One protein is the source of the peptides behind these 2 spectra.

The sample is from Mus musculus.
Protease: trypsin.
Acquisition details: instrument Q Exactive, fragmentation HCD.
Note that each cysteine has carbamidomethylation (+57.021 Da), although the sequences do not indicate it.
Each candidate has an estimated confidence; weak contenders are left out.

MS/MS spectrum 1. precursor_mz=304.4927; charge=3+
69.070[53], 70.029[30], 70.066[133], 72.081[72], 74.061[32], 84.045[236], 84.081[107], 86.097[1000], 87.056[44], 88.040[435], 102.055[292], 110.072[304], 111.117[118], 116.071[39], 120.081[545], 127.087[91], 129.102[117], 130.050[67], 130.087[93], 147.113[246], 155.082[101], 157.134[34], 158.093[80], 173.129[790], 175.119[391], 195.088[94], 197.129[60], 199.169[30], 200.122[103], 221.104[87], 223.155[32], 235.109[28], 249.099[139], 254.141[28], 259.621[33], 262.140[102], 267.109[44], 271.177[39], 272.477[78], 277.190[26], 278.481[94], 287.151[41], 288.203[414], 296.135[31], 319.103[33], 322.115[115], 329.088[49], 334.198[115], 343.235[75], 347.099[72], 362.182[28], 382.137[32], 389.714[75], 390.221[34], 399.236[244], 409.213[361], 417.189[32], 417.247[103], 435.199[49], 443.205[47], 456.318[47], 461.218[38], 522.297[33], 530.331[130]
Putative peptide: DEHLELR (high, 99%)
Peak annotations: {"86.10": "imm. L/I", "88.04": "a1", "288.20": "y2", "175.12": "y1", "110.07": "imm. H", "102.06": "imm. E", "399.24": "y3-18", "84.05": "imm. E-18", "530.33": "y4", "334.20": "y5^2", "417.25": "y3", "200.12": "y3-18^2", "158.09": "y1-17", "389.71": "y6-18^2", "271.18": "y2-17", "382.14": "b3"}

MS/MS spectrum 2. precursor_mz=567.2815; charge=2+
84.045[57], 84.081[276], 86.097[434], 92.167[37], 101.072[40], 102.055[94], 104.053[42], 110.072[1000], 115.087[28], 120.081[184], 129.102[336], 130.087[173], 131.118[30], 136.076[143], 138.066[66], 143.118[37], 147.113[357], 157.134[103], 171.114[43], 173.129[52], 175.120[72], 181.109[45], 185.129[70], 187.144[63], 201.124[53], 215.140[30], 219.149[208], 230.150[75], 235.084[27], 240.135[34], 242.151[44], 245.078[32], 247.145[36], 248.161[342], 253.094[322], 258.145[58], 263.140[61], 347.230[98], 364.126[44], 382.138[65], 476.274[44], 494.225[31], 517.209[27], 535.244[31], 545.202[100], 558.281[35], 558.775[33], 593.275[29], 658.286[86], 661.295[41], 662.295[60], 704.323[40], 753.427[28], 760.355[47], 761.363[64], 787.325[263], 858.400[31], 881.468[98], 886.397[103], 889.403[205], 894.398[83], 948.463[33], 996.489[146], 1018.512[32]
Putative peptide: HDEYLEVTK (high, 99%)
Peak annotations: {"110.07": "imm. H", "86.10": "imm. L/I", "147.11": "y1", "248.16": "y2", "129.10": "y1-18", "253.09": "b2", "84.08": "imm. K-17", "787.33": "b6", "130.09": "y1-17", "996.49": "y8", "136.08": "imm. Y", "886.40": "b7", "545.20": "b4", "347.23": "y3", "881.47": "y7", "102.06": "imm. E", "658.29": "b5", "230.15": "y2-18", "382.14": "b3", "84.05": "imm. E-18", "201.12": "int(VT)", "173.13": "int(VT-28)", "476.27": "y4", "364.13": "b3-18", "558.28": "parent-18^2", "245.08": "int(DE)", "494.23": "b8^2", "535.24": "int(EYLE)", "858.40": "a7", "235.08": "b2-18", "517.21": "a4"}

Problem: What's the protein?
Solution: Microtubule-associated protein 1A (Map1a, Q9QYR6).